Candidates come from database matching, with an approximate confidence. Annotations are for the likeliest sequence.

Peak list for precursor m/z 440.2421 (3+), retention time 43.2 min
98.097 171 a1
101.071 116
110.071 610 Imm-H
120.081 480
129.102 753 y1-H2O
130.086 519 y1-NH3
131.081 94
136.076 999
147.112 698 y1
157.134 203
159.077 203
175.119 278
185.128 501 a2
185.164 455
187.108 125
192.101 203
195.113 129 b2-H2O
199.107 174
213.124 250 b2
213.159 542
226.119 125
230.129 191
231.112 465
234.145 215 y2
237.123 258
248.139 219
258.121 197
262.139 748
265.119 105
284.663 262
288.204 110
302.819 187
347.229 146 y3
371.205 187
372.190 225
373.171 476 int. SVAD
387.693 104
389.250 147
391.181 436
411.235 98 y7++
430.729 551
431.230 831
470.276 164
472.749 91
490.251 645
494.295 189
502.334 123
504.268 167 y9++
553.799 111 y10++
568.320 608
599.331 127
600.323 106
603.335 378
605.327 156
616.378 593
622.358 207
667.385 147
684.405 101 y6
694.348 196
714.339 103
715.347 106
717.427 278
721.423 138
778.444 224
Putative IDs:
- [Delta:H(2)C(2)]-VSVADHSLHLSK (85%)
Mods: an acetaldehyde adduct on the N-terminus | Calculated monoisotopic mass: 1317.7041 Da | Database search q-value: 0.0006 | From protein: Peroxiredoxin-4 (Prdx4, O08807) | Precursor neutral mass: 1317.704 Da | Stretches of unproven order: V1-S2, A4-D5, S7-H9

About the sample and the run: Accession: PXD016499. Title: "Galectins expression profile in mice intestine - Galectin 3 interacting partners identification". Sampled organism(s): Mus musculus. Experimental condition: strain: C57BL/6; material: jejunum enterocytes. Digestion: trypsin. Fragmentation method: HCD.